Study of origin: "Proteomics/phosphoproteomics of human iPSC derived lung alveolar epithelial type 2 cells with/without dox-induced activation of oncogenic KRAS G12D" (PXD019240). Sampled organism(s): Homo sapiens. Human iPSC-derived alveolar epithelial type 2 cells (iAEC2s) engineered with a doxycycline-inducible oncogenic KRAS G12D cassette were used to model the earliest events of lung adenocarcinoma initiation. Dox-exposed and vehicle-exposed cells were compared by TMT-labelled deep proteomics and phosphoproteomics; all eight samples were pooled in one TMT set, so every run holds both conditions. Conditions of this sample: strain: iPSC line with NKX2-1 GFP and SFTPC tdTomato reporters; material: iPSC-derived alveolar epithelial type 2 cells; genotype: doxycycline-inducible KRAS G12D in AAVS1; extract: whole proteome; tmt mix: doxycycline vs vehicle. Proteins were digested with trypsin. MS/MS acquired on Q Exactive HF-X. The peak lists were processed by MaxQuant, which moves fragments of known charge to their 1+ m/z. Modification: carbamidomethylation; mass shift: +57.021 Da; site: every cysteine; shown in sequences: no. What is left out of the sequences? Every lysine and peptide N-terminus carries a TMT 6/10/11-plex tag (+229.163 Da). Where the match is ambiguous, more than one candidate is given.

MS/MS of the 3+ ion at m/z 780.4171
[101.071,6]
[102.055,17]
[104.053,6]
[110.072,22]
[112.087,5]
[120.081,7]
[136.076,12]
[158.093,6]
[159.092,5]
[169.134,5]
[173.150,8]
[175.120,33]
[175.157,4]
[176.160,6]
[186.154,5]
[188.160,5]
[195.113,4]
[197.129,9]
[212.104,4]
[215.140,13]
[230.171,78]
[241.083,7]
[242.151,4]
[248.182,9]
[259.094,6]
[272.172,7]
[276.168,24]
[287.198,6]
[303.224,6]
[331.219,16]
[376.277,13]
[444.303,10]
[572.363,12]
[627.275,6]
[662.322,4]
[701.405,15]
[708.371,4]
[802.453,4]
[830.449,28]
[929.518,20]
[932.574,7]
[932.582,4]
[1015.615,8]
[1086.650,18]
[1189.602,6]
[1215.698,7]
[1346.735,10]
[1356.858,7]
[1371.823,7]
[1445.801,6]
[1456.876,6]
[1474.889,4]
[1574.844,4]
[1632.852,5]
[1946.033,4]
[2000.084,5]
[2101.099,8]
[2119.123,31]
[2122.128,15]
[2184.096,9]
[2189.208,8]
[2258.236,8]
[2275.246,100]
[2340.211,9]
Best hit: TLQEEVMEAM[+15.9949]GIKETR
Match confidence: 95%
PTMs: oxidation on M10; Elemental formula: C93[13C]8H173N23[15N]2O33S2; Theoretical neutral mass: 2338.2278 Da; Precursor error: +0.7 ppm; Protein match: Large ribosomal subunit protein uL24m (MRPL24, Q96A35); Protein positions: 193-208; Species: Homo sapiens; Precursor neutral mass: 2338.229 Da
Labelled peaks:
101.071 imm Q
102.055 imm E
104.053 imm M
112.087 imm R-NH3
158.093 y1-NH3
175.120 y1
230.171 whole tag
276.168 y2
303.224 a1
331.219 b1
444.303 b2
572.363 b3
701.405 b4
802.453 a5
830.449 b5
929.518 b6
932.574 y6
1015.615 y7-CH4SO
1086.650 y8-CH4SO
1189.602 b8
1215.698 y9-CH4SO
1346.735 y10-CH4SO
1445.801 y11-CH4SO
1574.844 y12-CH4SO
2000.084 b14-CH4SO